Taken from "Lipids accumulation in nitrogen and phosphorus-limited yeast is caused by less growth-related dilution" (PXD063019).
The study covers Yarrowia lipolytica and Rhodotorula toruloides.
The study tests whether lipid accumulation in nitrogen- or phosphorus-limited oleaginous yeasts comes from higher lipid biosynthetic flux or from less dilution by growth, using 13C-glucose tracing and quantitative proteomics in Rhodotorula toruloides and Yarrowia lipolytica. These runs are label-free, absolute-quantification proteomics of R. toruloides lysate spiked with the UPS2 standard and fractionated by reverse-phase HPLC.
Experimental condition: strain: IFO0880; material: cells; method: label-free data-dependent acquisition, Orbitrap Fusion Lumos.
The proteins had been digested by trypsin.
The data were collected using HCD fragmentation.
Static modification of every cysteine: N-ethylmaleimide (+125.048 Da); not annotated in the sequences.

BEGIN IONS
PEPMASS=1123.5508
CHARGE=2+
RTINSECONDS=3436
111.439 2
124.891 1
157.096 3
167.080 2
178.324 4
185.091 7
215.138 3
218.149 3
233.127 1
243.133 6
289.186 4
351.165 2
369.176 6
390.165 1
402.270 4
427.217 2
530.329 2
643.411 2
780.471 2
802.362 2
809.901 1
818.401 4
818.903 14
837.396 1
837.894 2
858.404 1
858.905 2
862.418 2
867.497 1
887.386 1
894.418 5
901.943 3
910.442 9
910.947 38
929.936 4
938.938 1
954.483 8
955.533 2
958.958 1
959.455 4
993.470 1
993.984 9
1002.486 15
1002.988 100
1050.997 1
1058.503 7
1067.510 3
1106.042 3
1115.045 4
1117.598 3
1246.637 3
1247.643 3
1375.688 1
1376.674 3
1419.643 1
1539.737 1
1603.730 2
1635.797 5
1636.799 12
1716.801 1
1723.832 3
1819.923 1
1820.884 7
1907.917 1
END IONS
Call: IEPSPSPYEEYSSHLQLAAK
Conf.: 99%
Bonds covered: 13 of 19; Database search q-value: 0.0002; Protein match: Small ribosomal subunit protein uS5 (FGENESH: predicted gene_3.548, A0A061AXW8); Protein's organism: Rhodotorula toruloides
Explained peaks: 215.14: a2+, 218.15: y2+, 243.13: b2+, 289.19: y3+, 369.18: int(PSPS), 390.17: int(PYE), 402.27: y4+, 427.22: b4+, 530.33: y5+, 643.41: y6+, 780.47: y7+, 818.40: y14++, 867.50: y8+, 910.44: y16++, 993.47: y18-H2O++, 993.98: y18-NH3++, 1002.49: y18++, 1058.50: y19-NH3++, 1115.05: precursor-NH3++, 1117.60: y10+, 1246.64: y11+, 1247.64: y11+ 13C, 1375.69: y12+, 1635.80: y14+